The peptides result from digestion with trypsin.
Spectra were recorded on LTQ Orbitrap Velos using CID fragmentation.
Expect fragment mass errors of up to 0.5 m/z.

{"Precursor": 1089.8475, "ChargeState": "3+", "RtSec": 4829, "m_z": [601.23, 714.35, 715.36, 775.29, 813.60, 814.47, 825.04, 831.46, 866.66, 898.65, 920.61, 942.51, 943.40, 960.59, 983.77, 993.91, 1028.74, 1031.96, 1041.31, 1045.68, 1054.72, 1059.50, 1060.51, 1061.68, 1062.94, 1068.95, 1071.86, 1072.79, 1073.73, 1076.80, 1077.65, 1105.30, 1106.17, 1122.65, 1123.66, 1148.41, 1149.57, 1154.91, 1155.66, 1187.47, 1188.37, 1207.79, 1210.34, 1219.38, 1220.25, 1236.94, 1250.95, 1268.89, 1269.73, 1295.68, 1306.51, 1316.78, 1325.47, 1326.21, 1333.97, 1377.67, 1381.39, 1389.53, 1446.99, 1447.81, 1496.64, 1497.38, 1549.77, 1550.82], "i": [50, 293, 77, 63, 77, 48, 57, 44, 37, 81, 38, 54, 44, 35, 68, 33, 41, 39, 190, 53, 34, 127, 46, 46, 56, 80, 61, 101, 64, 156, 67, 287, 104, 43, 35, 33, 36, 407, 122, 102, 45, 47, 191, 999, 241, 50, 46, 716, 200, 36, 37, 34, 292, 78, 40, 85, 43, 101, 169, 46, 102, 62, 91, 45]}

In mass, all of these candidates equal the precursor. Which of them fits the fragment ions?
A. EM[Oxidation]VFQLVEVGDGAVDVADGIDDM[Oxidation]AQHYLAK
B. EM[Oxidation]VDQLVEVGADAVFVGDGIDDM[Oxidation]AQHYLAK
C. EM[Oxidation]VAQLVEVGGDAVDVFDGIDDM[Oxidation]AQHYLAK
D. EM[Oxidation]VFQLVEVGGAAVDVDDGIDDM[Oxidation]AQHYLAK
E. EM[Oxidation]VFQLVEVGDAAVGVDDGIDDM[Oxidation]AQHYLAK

B
Tally of matched b and y ions: 7 for A, 21 for B, 5 for C, 8 for D and 6 for E.

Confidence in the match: 0.99
Assignments:
  1377.67 y12
  1549.77 y14 +GD
  825.04 y15^2 +V
  898.65 y16^2 +F
  983.77 y18^2 +AV
  1076.80 y20^2 +AD
  1105.30 y21^2 +G
  1154.91 y22^2 +V
  1219.38 y23^2 +E
  1268.89 y24^2 +V
  1325.47 y25^2 +L
  1389.53 y26^2 +Q
  1446.99 y27^2 +D
  1496.64 y28^2 +V
  831.46 b7
  1059.50 b9 +EV
  1187.47 b11 +GA
  601.23 b5-18
  714.35 b6-18
  942.51 b8-18
  1210.34 y23-18^2 or b23-18^2
  1060.51 b9 iso1
  1188.37 b11 iso1
  1550.82 y14 iso1